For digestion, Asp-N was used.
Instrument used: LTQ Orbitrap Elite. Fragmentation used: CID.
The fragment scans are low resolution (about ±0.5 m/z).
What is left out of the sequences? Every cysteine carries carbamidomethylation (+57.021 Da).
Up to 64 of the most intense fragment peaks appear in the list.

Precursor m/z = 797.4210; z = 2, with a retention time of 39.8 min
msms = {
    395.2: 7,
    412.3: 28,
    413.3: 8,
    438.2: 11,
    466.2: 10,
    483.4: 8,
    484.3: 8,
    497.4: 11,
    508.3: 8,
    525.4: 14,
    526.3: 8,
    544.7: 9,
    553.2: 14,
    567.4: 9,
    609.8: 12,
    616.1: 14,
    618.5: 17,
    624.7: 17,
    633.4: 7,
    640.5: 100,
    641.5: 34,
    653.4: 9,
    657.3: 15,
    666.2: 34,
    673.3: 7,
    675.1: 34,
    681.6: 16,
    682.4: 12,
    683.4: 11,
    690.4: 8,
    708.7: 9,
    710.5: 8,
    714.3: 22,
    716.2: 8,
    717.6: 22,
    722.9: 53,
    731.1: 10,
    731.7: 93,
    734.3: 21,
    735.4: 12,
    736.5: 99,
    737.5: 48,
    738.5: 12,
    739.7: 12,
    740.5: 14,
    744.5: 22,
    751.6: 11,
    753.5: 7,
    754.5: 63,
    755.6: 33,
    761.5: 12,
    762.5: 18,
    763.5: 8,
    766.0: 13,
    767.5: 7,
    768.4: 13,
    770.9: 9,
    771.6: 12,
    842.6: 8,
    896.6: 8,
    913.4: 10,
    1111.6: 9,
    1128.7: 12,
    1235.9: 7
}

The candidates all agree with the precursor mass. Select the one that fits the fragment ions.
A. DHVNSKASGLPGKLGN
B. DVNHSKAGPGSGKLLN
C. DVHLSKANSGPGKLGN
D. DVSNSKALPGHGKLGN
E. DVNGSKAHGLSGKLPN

B. b and y ions matched in the spectrum: 10 for A, 15 for B, 4 for C, 4 for D and 6 for E.

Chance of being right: 99%
Ions assigned:
b15^2	731.7
b14^2	675.1
b7-H2O	734.3
b6 or y14-H2O^2	681.6
a5	525.4
b5	553.2
y8-NH3	768.4
y12	1128.7
a4	438.2
b4	466.2
y10	913.4
a6	653.4
y12-NH3	1111.6
y9	842.6
y10-NH3	896.6
y14^2	690.4
y13^2	633.4
y8-H2O	767.5